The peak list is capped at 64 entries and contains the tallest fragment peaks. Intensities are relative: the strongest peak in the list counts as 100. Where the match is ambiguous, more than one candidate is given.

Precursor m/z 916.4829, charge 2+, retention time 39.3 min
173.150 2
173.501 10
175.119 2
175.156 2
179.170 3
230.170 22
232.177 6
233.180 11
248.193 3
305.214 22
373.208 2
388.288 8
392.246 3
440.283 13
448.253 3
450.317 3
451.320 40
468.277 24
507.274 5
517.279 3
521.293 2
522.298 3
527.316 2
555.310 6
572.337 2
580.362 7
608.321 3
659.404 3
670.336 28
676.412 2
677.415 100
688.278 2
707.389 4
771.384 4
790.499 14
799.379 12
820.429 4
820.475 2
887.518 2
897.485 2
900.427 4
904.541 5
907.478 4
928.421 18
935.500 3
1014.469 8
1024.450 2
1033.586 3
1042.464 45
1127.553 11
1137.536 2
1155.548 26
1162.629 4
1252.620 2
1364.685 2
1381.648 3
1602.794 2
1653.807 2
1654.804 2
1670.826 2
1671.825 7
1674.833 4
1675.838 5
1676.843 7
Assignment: [+304.2071]-YSDEENLPEK[+304.2071], 0.99
Mods: a TMTpro tag on the N-terminus and a TMTpro tag on K10; Elemental formula: C68[13C]14H128N14[15N]4O28; Calculated mass: 1830.9497 Da; Precursor mass error: +0.9 ppm; Backbone bonds with an ion: 9 of 9; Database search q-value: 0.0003; Precursor neutral mass: 1830.951 Da
Marked peaks:
y3 677.415
b6 1042.464
y1 451.320
b3 670.336
b7 1155.548
b1 468.277
whole tag 305.214
b5 928.421
y4 790.499
a1 440.283
b4 799.379
a7 1127.553
a6 1014.469
y2 580.362
b2 555.310
y5 904.541
parent-H2O++ 907.478
a4 771.384
y7 1162.629
a5 900.427
b9 1381.648
y6 1033.586
y3-H2O 659.404
y9 1364.685
b6-H2O 1024.450
b7-H2O 1137.536
y5-NH3 887.518
a2 527.316

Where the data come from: Organism: Rattus norvegicus. Recorded for this sample: material: whole brain. Enzyme used for proteolysis: trypsin. Instrument: Orbitrap Fusion, HCD.